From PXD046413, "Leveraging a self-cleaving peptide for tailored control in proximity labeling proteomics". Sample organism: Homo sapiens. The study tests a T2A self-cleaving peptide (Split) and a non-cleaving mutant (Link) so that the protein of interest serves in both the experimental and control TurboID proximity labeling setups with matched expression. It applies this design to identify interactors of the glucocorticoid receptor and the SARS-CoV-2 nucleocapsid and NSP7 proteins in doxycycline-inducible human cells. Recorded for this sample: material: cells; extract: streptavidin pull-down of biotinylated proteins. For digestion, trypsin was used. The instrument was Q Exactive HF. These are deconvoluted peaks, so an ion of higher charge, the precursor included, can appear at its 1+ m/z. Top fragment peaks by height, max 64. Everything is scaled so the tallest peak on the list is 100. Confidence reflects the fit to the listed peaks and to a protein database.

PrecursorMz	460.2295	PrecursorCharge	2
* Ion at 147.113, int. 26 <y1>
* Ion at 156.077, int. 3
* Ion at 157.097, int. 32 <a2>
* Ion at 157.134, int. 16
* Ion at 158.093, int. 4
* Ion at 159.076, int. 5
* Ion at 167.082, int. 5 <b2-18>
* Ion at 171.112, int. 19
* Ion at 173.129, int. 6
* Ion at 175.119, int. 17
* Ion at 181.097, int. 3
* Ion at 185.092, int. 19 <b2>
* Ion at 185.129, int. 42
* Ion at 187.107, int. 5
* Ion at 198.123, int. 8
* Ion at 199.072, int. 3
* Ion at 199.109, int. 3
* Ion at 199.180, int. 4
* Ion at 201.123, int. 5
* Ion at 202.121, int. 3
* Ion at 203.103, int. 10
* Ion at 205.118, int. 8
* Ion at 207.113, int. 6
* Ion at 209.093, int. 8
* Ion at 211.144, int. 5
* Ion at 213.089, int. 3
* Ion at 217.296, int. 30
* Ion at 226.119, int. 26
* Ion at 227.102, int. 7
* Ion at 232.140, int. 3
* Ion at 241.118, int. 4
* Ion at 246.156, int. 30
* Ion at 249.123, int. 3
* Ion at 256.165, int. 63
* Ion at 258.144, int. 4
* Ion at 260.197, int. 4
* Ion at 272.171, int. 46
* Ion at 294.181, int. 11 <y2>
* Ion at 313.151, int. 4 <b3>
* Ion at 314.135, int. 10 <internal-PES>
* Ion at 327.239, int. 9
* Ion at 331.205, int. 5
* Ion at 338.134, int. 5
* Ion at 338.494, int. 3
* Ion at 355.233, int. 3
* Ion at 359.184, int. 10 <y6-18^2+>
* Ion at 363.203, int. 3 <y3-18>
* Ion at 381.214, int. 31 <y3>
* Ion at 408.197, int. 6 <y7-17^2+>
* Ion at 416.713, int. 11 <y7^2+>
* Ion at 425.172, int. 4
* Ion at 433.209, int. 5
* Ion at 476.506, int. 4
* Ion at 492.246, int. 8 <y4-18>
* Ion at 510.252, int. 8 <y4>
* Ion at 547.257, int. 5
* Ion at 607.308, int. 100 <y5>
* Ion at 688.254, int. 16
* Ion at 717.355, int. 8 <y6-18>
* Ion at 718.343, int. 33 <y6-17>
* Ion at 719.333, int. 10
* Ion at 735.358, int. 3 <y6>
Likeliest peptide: SPQPESFK, probability 99%
Modifications: none
Molecular formula: C41H62N10O14
Monoisotopic mass: 918.4447 Da
Cleavages seen: 7 of 7
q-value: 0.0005
Taxon: Homo sapiens
Neutral mass: 918.444 Da